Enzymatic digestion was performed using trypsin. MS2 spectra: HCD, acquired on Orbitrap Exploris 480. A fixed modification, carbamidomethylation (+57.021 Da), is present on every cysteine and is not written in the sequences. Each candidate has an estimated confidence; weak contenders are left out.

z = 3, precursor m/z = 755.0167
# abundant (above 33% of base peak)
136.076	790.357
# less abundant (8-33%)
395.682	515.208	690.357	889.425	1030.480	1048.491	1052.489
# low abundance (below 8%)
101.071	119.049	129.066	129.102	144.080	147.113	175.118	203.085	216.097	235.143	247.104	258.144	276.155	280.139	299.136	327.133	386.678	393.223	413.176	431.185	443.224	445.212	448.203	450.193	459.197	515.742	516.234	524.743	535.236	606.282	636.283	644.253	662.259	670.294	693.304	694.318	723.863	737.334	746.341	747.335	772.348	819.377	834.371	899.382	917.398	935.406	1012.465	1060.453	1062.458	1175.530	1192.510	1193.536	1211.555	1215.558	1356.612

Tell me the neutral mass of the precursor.
First m/z − 1.00728, then × 3: 2262.028 Da.

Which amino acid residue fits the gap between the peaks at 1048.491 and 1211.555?
The two peaks differ by 163.064; this matches tyrosine (Y), residue mass 163.063.

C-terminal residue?
It is lysine (K).

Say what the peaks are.
147.113 = y1 +K | 276.155 = y2 +E | 448.203 = y4 +GD | 535.236 = y5 +S | 636.283 = y6 +T | 693.304 = y7 +G | 790.357 = y8 +P | 395.682 = y8^2+ | 889.425 = y9 +V | 445.212 = y9^2+ | 1052.489 = y10 +Y | 1215.558 = y11 +Y | 129.066 = b2 +GA | 216.097 = b3 +S | 431.185 = b6 +GSA | 935.406 = b12 | 1048.491 = b13 +I | 1211.555 = b14 +Y | 129.102 = y1-18 | 258.144 = y2-18 | 772.348 = y8-18 | 386.678 = y8-18^2+ | 413.176 = b6-18 | 917.398 = b12-18 | 1030.480 = b13-18 | 1193.536 = b14-18 | 1356.612 = b15-18 | 101.071 = a2 | 299.136 = int YY-28 | 327.133 = int YY | 515.208 = int PGTSGD | 136.076 = imm Y

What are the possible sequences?
GASGSAGTSASTIYYVPGTSGDEK
ID confidence: 0.99

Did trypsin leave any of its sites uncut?
Zero.

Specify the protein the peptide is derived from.
Uncharacterized protein (DWZ95_11715, A0A3E4KTU7, Bacteroides intestinalis), residues 120 to 143; the same sequence is also encoded elsewhere (other genes: 1).